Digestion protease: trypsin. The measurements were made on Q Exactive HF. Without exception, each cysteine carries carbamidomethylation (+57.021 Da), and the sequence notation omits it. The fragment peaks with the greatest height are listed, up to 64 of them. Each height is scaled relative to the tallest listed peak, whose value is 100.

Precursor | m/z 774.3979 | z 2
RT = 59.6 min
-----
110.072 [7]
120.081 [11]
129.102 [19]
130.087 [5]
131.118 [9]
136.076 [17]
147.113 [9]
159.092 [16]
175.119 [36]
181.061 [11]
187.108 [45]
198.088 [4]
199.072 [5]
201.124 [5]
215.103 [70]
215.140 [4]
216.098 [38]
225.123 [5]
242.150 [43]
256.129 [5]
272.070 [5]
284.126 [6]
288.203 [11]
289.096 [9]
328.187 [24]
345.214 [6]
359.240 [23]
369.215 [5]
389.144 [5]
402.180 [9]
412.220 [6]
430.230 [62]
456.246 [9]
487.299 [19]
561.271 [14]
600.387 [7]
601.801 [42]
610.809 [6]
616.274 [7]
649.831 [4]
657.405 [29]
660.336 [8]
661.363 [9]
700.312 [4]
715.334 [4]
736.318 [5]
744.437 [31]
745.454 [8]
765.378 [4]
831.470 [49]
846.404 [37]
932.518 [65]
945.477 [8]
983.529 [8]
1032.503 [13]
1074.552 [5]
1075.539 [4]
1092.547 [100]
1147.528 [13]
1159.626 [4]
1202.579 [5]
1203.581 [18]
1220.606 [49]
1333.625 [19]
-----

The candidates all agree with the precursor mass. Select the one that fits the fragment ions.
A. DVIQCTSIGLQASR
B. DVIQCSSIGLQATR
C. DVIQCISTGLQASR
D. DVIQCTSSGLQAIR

Which one? D, DVIQCTSSGLQAIR.

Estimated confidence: 0.99
Identified fragments: y1 = 175.12 | y2 = 288.20 | y3 = 359.24 | y4 = 487.30 | y5 = 600.39 | y6 = 657.41 | y7 = 744.44 | y8 = 831.47 | y9 = 932.52 | y10 = 1092.55 | y11 = 1220.61 | y11^2+ = 610.81 | b2 = 215.10 | b3 = 328.19 | b4 = 456.25 | b5 = 616.27 | y11-17 = 1203.58 | y11-18^2+ = 601.80 | a2 = 187.11 | IQ internal = 242.15 | QC internal = 289.10
Likely interfering peptide: SQWDSVGEVMPGEK [z=2] - y1 = 147.11 | b2 = 216.10 | b3 = 402.18 | y4 = 430.23 | y5 = 561.27 | y6 = 660.34 | y8 = 846.40 | y9 = 945.48 | y10 = 1032.50 | y11 = 1147.53